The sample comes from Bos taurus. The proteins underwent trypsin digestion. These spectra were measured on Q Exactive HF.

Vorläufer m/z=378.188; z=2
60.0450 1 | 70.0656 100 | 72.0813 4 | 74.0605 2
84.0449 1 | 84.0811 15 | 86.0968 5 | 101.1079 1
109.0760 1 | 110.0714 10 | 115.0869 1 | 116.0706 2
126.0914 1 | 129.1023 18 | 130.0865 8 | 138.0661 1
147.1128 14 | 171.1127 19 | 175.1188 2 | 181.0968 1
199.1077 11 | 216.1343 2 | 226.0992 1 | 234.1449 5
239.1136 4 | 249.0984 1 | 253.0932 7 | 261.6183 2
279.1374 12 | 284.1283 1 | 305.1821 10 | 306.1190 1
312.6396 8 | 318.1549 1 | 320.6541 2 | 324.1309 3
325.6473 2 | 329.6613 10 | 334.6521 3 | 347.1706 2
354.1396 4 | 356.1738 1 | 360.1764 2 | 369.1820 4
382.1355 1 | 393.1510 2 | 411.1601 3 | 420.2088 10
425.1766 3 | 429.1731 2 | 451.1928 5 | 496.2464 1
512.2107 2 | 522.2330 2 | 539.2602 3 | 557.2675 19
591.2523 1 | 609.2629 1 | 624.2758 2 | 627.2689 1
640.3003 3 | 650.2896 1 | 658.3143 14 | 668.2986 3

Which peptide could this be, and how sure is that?
PTHDASK - firm

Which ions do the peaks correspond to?
immonium S 60.0450
immonium P 70.0656
immonium T 74.0605
immonium K-NH3 84.0811
immonium K 101.1079
immonium H 110.0714
y1-H2O 129.1023
y1-NH3 130.0865
y1 147.1128
a2 171.1127
b2-H2O 181.0968
b2 199.1077
y2-H2O 216.1343
b4++ 226.0992
y2 234.1449
int TH 239.1136
int HD 253.0932
b5++ 261.6183
y5++ 279.1374
y3 305.1821
b3-H2O 318.1549
y6-H2O++ 320.6541
int HDA 324.1309
y6++ 329.6613
int THD 354.1396
parent-H2O++ 369.1820
int HDAS 411.1601
y4 420.2088
int THDA 425.1766
b4 451.1928
b5 522.2330
y5-H2O 539.2602
y5 557.2675
b6-H2O 591.2523
b6 609.2629
y6-H2O 640.3003
y6 658.3143

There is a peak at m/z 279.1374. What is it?
Assignment for m/z 279.1374: y5++, i.e. the last 5 residues (HDASK), charge 2+.

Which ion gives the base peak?
m/z 70.0656 is identified as immonium P, representing the immonium ion of proline.

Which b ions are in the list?
b2, b4, b5 and b6.